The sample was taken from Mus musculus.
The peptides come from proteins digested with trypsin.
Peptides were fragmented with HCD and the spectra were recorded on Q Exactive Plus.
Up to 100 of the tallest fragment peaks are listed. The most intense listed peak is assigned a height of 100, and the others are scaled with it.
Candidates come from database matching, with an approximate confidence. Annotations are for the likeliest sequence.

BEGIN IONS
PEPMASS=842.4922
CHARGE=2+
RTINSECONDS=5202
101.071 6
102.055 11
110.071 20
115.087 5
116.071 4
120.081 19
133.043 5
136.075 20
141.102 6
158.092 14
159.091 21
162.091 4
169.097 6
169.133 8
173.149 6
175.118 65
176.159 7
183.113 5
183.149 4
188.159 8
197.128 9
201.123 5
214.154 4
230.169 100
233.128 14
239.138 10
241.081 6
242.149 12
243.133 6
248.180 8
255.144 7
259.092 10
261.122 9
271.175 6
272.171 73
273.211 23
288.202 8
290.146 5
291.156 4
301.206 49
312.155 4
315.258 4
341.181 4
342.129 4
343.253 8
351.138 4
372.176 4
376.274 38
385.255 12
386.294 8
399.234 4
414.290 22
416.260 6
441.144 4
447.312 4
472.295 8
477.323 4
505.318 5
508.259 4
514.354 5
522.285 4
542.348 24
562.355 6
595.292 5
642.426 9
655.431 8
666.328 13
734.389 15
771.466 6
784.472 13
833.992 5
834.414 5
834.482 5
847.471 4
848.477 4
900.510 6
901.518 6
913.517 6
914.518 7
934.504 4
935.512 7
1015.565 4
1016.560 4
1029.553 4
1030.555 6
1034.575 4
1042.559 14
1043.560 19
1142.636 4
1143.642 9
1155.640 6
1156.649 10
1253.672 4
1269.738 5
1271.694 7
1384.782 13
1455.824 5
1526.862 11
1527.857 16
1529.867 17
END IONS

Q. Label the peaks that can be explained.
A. 230.17 -> tag ion, 175.12 -> y1+, 301.21 -> b1+, 542.35 -> b3+, 273.21 -> a1+, 414.29 -> b2+, 158.09 -> y1-NH3+, 1042.56 -> b7+, 784.47 -> b5+, 102.06 -> imm(E), 642.43 -> y5+, 288.20 -> y2+, 386.29 -> a2+, 655.43 -> b4+, 1155.64 -> b8+, 913.52 -> b6+, 271.18 -> y2-NH3+, 901.52 -> y7+ iso1, 101.07 -> imm(Q), 771.47 -> y6+, 900.51 -> y7+, 416.26 -> y3+, 514.35 -> a3+, 1142.64 -> y9+, 1253.67 -> y10-NH3+, 1029.55 -> y8+, 399.23 -> y3-NH3+, 372.18 -> int(LEE)

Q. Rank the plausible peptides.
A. {"(+229.16)-ALQLEEELIQLR": "99%"}

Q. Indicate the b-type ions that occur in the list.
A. b1, b2, b3, b4, b5, b6, b7 and b8.

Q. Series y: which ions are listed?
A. y1, y2, y3, y5, y6, y7, y8 and y9.

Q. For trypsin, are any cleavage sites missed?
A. No missed sites.